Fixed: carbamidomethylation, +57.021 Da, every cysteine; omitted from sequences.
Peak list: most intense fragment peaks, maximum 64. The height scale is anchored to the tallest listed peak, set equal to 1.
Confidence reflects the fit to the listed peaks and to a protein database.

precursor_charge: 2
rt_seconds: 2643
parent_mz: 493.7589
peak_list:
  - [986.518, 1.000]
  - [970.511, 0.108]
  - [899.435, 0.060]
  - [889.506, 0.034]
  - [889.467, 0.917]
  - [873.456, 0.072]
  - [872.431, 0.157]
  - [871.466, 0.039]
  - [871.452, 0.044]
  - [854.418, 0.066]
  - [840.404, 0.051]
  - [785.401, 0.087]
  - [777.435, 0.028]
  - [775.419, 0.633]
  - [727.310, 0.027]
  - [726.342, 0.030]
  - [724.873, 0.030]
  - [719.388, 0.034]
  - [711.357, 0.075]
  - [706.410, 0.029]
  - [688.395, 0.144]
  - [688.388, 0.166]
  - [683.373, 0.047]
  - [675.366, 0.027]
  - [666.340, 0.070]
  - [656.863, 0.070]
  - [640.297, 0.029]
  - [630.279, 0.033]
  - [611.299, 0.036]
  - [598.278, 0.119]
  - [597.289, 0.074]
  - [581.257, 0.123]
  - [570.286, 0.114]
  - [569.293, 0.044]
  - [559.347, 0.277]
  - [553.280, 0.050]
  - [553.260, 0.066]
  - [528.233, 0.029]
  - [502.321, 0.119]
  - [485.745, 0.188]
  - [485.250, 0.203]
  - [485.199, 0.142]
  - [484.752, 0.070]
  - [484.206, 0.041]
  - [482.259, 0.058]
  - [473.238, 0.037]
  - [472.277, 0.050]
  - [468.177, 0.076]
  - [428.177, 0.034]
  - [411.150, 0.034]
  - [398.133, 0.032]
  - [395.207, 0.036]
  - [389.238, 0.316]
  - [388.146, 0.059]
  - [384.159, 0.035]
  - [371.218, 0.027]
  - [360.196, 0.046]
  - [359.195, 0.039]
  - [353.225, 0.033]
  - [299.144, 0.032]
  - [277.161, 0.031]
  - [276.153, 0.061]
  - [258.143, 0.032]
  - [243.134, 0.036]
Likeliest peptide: PNSEGILEK, almost certain, 99%
Modifications: none; Calculated monoisotopic mass: 985.5080 Da; Explained intensity: 71%; Bonds covered: 8 of 8; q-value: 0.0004; Measured neutral mass: 985.503 Da; Order not fixed by the main ion series: none
Ions assigned:
m/z 243.134: internal LE
m/z 258.143: y_2-H2O
m/z 276.153: y_2
m/z 388.146: internal NSEG
m/z 389.238: y_3
m/z 411.150: b_4-NH3
m/z 428.177: b_4
m/z 468.177: b_5-NH3
m/z 484.752: precursor-H2O^2+
m/z 485.199: b_5
m/z 485.250: precursor-NH3^2+
m/z 502.321: y_4
m/z 559.347: y_5
m/z 570.286: a_6
m/z 581.257: b_6-NH3
m/z 598.278: b_6
m/z 683.373: a_7
m/z 688.388: y_6
m/z 711.357: b_7
m/z 775.419: y_7
m/z 840.404: b_8
m/z 871.452: y_8-H2O
m/z 872.431: y_8-NH3
m/z 889.467: y_8
m/z 986.518: precursor

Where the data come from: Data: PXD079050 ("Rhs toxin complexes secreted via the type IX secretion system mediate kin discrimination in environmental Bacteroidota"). Taxonomy: Chryseobacterium nematophagum. Sample conditions: material: culture supernatant (secreted proteins); genotype: wild type; time: overnight culture; extract: TCA precipitation. Proteins were cut into peptides with trypsin. Acquisition was done on timsTOF HT.